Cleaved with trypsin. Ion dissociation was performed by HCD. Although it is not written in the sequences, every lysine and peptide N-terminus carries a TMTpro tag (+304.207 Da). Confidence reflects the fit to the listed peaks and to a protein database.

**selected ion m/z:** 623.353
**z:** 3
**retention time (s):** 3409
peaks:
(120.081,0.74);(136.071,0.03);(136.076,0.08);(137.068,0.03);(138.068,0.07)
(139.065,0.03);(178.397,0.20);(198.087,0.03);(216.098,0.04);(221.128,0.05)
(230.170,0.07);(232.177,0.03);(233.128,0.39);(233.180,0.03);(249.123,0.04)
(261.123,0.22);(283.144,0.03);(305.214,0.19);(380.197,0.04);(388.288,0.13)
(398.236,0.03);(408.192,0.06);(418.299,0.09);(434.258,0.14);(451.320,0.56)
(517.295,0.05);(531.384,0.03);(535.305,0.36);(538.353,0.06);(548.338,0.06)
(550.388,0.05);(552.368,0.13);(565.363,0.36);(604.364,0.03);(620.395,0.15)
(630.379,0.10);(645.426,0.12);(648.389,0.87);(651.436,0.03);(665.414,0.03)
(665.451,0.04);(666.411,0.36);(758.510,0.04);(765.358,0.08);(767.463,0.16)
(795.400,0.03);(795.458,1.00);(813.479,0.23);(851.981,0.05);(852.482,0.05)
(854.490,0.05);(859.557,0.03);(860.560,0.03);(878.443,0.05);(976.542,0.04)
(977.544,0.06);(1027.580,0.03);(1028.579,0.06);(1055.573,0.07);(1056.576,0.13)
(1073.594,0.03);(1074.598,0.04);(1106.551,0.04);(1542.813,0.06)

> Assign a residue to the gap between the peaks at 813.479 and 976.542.
A gap of 163.063 fits tyrosine (Y), residue mass 163.063.

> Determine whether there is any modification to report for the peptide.
No reportable modification.

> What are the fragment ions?
451.32 y_1 +K, 565.36 y_2 +N, 666.41 y_3 +T, 813.48 y_4 +F, 976.54 y_5 +Y, 1073.59 y_6 +P, 434.26 b_1 +E, 535.31 b_2 +T, 648.39 b_3 +L, 795.46 b_4 +F, 1055.57 b_6 +PY, 548.34 y_2-NH3, 398.24 y_4-H2O++, 1056.58 y_6-NH3, 517.30 b_2-H2O, 630.38 b_3-H2O, 620.40 a_3, 767.46 a_4, 1027.58 a_6, 198.09 int(TN-H2O), 216.10 int(TN), 221.13 int(FT-CO), 233.13 int(PY-CO), 249.12 int(FT), 261.12 int(PY), 408.19 int(FPY), 120.08 immonium F, 136.08 immonium Y, 305.21 tag ion, 1074.60 y_6 isotope

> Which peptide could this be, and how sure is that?
ETLFPYFTNK
Posterior probability: 0.99
Also possible: none in contention

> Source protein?
Enolase-phosphatase E1 (UTR4, P32626), residues 24 to 33.

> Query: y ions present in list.
y1, y2, y3, y4, y5 and y6.

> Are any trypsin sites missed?
None were missed.